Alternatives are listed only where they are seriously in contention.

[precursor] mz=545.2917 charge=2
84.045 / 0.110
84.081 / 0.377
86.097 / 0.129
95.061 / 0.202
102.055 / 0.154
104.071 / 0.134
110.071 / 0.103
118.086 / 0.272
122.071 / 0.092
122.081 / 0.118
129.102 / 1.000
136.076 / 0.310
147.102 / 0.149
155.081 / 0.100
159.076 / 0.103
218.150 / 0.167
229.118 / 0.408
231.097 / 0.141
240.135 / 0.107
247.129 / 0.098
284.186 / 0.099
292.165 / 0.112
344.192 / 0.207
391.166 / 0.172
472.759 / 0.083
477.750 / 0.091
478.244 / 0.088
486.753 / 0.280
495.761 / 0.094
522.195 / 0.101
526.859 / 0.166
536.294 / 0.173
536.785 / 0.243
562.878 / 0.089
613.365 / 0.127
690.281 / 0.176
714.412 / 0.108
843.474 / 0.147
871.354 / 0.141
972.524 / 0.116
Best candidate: KEKQVTEEV, near certain, 99%
Molecular formula: C46H80N12O18
Calculated mass: 1088.5714 Da
Cleavages seen: 4 of 8
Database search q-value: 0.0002
Observed mass: 1088.569 Da
Residues whose order the peaks leave open: K1-V5
Annotation: y2-H2O+ (229.118) | imm(K-NH3) (84.081) | b8++ (486.753) | y1+ (118.086) | p-NH3++ (536.785) | p-H2O++ (536.294) | imm(E) (102.055) | b5+ (613.365) | imm(E-H2O) (84.045) | b6+ (714.412) | b2-H2O+ (240.135) | y2+ (247.129) | b8-H2O++ (477.750) | b8-NH3++ (478.244)

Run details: Taxonomy: Homo sapiens. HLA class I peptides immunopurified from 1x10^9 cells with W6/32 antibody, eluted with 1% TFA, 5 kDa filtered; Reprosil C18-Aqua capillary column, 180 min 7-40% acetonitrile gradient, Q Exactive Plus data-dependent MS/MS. Sample conditions: strain: HMy2.C1R transfected with HLA-B*40:02; material: B lymphoblastoid cells; extract: HLA class I-bound peptides (W6/32 immunoaffinity, acid elution). There was no protease digestion in this experiment. Tandem mass spectra were obtained by HCD.